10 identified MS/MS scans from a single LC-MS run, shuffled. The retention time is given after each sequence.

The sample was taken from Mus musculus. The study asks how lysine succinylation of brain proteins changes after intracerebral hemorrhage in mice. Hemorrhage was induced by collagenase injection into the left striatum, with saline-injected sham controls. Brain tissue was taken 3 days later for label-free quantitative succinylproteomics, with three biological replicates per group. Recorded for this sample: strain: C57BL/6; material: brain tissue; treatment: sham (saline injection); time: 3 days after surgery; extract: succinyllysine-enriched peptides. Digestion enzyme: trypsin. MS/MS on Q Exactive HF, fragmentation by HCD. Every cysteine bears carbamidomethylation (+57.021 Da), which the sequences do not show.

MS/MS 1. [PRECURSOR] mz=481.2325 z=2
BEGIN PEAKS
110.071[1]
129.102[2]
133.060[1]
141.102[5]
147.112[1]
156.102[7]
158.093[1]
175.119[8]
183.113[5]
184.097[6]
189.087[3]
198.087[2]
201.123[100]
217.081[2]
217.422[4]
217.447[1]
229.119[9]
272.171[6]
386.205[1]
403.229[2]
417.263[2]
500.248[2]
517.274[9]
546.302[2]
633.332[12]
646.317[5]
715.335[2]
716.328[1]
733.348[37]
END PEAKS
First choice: DISENK[Succinyl]R, high
Ions assigned: [(158.093, "y1-NH3"), (175.119, "y1"), (189.087, "internal SE-CO"), (201.123, "a2"), (217.081, "internal SE"), (229.119, "b2"), (386.205, "y2-NH3"), (403.229, "y2"), (500.248, "y3-NH3"), (517.274, "y3"), (646.317, "y4"), (715.335, "y5-H2O"), (716.328, "y5-NH3"), (733.348, "y5")]
Retention time: 5.2 min

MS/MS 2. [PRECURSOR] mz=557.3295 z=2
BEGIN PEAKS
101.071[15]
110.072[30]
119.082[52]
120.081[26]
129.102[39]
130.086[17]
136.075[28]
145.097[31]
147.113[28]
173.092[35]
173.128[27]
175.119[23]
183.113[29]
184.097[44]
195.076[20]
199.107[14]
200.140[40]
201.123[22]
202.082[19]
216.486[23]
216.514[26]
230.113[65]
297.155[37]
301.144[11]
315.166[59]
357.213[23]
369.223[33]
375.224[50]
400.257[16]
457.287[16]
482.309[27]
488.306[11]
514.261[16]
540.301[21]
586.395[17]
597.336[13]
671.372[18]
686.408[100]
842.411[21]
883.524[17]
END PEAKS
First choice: ISNIPTIK[Succinyl]K, high
Ions assigned: [(129.102, "y1-H2O"), (130.086, "y1-NH3"), (147.113, "y1"), (173.128, "a2"), (183.113, "b2-H2O"), (201.123, "b2"), (297.155, "b3-H2O"), (315.166, "b3"), (357.213, "y2-H2O"), (375.224, "y2"), (488.306, "y3"), (540.301, "internal PTIK[Succinyl]"), (686.408, "y5")]
Retention time: 19.2 min

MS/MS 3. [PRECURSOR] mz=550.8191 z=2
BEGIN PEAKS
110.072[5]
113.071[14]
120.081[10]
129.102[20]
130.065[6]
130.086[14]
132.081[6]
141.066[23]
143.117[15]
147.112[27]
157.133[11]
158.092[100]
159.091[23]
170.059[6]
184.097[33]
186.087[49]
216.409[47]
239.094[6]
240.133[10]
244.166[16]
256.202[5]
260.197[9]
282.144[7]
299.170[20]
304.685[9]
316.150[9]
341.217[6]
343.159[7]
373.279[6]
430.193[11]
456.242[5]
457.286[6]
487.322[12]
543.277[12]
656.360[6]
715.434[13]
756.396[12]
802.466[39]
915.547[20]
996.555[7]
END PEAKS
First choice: NALSK[Succinyl]NLLK, high
Ions assigned: [(129.102, "y1-H2O"), (130.086, "y1-NH3"), (147.112, "y1"), (158.092, "a2"), (186.087, "b2"), (244.166, "y4++"), (260.197, "y2"), (282.144, "b3-NH3"), (299.170, "b3"), (316.150, "internal SK[Succinyl]"), (341.217, "internal NLL"), (343.159, "internal K[Succinyl]N"), (373.279, "y3"), (430.193, "internal SK[Succinyl]N"), (456.242, "internal K[Succinyl]NL"), (487.322, "y4"), (543.277, "internal LSK[Succinyl]N"), (715.434, "y5"), (802.466, "y6"), (915.547, "y7")]
Retention time: 22.7 min

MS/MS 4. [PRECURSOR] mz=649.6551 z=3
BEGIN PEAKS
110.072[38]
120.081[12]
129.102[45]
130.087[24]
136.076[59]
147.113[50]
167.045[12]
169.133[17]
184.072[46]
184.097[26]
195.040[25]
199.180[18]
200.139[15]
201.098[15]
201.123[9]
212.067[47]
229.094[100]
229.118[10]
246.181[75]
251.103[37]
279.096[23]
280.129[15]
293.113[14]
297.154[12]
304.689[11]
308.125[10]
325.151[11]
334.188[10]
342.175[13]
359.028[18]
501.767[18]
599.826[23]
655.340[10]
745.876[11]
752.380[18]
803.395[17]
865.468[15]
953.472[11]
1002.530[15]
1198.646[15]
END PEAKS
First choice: NNIDYEPVHLYK[Succinyl]DVK, high
Ions assigned: [(110.072, "imm. H"), (129.102, "y1-H2O"), (130.087, "y1-NH3"), (136.076, "imm. Y"), (147.113, "y1"), (201.098, "a2"), (201.123, "internal ID-CO"), (212.067, "b2-NH3"), (229.094, "b2"), (229.118, "internal ID"), (246.181, "y2"), (251.103, "internal DY-CO"), (279.096, "internal DY"), (293.113, "internal YE"), (325.151, "b3-NH3"), (334.188, "internal PVH"), (342.175, "b3"), (501.767, "y7++"), (599.826, "y9++"), (655.340, "y10-H2O++"), (745.876, "y11++"), (752.380, "y5"), (803.395, "y12++"), (865.468, "y6"), (1002.530, "y7"), (1198.646, "y9")]
Retention time: 27.8 min

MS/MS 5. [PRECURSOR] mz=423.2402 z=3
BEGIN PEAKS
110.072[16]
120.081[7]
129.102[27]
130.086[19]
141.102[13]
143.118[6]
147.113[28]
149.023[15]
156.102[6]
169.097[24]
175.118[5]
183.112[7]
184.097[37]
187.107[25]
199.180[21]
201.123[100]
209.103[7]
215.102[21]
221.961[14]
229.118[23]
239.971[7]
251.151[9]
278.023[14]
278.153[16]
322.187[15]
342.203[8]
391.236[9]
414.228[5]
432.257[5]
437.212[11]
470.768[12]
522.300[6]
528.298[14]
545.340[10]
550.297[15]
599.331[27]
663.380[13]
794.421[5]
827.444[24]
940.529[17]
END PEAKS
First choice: VDILK[Succinyl]AHLMK, high
Ions assigned: [(110.072, "imm. H"), (129.102, "y1-H2O"), (130.086, "y1-NH3"), (147.113, "y1"), (187.107, "a2"), (215.102, "b2"), (278.153, "y2"), (322.187, "internal AHL"), (342.203, "internal DIL"), (391.236, "y3"), (414.228, "y6++"), (437.212, "internal K[Succinyl]AH"), (470.768, "y7++"), (528.298, "y4"), (550.297, "internal LK[Succinyl]AH"), (599.331, "y5"), (827.444, "y6"), (940.529, "y7")]
Retention time: 26.9 min

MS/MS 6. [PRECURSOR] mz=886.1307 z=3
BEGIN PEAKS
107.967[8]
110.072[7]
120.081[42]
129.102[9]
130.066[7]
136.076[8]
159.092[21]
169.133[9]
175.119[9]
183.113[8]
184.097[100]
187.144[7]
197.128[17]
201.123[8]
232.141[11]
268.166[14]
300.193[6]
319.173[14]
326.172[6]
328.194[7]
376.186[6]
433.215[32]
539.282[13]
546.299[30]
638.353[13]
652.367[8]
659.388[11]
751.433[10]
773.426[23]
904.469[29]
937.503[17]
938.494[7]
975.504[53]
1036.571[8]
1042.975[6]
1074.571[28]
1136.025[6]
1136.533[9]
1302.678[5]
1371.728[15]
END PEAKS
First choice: VPVENVLGEVGGGFK[Succinyl]VAMNILNSGR, high
Ions assigned: [(120.081, "imm. F"), (169.133, "a2"), (175.119, "y1"), (197.128, "b2"), (232.141, "y2"), (319.173, "y3"), (326.172, "internal PVE"), (376.186, "internal FK[Succinyl]"), (433.215, "y4"), (539.282, "b5"), (546.299, "y5"), (638.353, "b6"), (652.367, "internal PVENVL"), (659.388, "y6"), (751.433, "b7"), (773.426, "y7"), (904.469, "y8"), (937.503, "b9"), (975.504, "y9"), (1036.571, "b10"), (1074.571, "y10"), (1302.678, "y11")]
Retention time: 58.1 min

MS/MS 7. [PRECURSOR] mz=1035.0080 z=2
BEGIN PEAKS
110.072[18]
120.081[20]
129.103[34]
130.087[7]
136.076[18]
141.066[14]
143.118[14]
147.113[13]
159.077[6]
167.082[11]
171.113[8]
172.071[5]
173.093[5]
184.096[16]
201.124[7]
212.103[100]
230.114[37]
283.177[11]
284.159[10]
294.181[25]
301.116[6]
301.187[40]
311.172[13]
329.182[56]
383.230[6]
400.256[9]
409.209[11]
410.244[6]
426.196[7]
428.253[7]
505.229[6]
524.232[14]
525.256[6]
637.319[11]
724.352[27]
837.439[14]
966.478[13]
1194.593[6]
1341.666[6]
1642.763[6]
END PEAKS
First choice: GTAVVNGEFK[Succinyl]ELSLDDFK, high
Ions assigned: [(120.081, "imm. F"), (129.103, "y1-H2O"), (130.087, "y1-NH3"), (141.066, "b2-H2O"), (143.118, "internal AV-CO"), (147.113, "y1"), (159.077, "b2"), (171.113, "internal AV"), (172.071, "internal NG"), (173.093, "internal TA"), (201.124, "internal LS"), (212.103, "b3-H2O"), (230.114, "b3"), (294.181, "y2"), (301.116, "internal NGE"), (301.187, "a4"), (311.172, "b4-H2O"), (329.182, "b4"), (400.256, "a5"), (409.209, "y3"), (410.244, "b5-H2O"), (428.253, "b5"), (505.229, "internal EFK[Succinyl]"), (524.232, "y4"), (637.319, "y5"), (724.352, "y6"), (837.439, "y7"), (966.478, "y8"), (1194.593, "y9"), (1341.666, "y10")]
Retention time: 38.2 min

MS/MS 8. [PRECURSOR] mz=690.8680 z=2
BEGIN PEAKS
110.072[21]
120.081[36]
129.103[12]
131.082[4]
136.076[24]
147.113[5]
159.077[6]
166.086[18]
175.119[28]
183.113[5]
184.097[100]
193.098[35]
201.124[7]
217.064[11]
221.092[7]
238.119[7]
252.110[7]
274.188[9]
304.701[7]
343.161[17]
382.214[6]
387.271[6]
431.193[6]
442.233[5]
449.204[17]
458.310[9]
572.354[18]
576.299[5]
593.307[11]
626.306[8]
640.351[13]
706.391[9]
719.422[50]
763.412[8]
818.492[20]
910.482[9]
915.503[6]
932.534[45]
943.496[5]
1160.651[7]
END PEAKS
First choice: GYK[Succinyl]NVFNALVR, high
Ions assigned: [(120.081, "imm. F"), (136.076, "imm. Y"), (175.119, "y1"), (193.098, "a2"), (221.092, "b2"), (274.188, "y2"), (343.161, "internal K[Succinyl]N"), (387.271, "y3"), (431.193, "b3-H2O"), (442.233, "internal K[Succinyl]NV"), (449.204, "b3"), (458.310, "y4"), (572.354, "y5"), (719.422, "y6"), (818.492, "y7"), (915.503, "y8-NH3"), (932.534, "y8"), (1160.651, "y9")]
Retention time: 36.0 min

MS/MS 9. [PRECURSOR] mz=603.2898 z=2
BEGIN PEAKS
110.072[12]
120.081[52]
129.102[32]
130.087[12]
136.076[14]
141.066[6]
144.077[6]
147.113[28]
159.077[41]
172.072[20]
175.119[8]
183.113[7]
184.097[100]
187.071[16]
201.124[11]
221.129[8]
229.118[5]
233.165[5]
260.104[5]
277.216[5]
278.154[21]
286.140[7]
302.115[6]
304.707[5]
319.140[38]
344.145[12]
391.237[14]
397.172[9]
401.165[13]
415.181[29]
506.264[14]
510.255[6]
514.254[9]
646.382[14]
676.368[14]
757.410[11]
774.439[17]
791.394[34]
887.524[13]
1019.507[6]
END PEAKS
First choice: DAK[Succinyl]DAVDLMK, high
Ions assigned: [(129.102, "y1-H2O"), (130.087, "y1-NH3"), (147.113, "y1"), (159.077, "a2"), (187.071, "b2"), (278.154, "y2"), (286.140, "internal DAV"), (391.237, "y3"), (397.172, "b3-H2O"), (401.165, "internal DAVD"), (415.181, "b3"), (506.264, "y4"), (510.255, "y8++"), (514.254, "internal K[Succinyl]DAV"), (676.368, "y6"), (791.394, "y7"), (1019.507, "y8")]
Retention time: 23.6 min

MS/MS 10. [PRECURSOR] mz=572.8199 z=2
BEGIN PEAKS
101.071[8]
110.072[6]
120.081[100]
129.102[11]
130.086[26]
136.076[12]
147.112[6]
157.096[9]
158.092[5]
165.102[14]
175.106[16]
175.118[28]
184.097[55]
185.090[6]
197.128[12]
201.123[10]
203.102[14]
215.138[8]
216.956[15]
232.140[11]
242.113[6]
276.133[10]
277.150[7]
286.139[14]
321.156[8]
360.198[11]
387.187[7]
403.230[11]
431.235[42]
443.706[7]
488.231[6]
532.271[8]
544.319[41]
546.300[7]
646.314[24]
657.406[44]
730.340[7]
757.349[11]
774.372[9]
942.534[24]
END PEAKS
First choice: TTGK[Succinyl]LIAQGR, high
Ions assigned: [(101.071, "imm. Q"), (158.092, "y1-NH3"), (175.106, "a2"), (175.118, "y1"), (185.090, "b2-H2O"), (203.102, "b2"), (232.140, "y2"), (242.113, "b3-H2O"), (360.198, "y3"), (387.187, "internal TGK[Succinyl]"), (431.235, "y4"), (488.231, "b4"), (544.319, "y5"), (657.406, "y6"), (942.534, "y8")]
Retention time: 10.8 min